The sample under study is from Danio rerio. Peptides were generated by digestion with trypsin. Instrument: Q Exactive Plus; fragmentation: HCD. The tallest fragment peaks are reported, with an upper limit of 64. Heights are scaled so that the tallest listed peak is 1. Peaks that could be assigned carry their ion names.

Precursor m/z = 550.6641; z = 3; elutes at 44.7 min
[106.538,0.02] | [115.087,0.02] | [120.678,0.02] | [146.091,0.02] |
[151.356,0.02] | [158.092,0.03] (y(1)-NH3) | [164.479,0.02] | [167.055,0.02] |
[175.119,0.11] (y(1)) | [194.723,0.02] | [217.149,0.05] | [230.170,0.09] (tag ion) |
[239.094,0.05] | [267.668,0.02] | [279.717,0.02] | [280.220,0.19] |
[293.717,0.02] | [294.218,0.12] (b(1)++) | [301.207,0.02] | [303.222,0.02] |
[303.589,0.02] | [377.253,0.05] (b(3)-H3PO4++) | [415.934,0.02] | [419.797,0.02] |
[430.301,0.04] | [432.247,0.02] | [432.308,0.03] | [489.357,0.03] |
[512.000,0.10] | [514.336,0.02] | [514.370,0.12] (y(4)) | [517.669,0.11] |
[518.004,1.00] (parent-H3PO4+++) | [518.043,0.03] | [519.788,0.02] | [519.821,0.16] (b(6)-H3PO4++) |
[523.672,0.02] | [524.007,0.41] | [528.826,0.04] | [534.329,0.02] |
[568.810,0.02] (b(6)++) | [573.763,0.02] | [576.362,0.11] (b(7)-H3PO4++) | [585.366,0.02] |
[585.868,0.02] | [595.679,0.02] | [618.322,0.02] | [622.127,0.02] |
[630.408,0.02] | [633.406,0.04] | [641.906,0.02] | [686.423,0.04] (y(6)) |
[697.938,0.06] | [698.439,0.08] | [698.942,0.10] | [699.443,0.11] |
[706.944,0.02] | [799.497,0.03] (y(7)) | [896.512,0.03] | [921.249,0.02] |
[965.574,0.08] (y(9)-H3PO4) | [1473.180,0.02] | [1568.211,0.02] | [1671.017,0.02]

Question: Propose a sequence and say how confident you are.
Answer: [TMT6plex]-K[TMT6plex]PS[Phospho]LGDLILR
P(correct): 0.99
Could also be: none close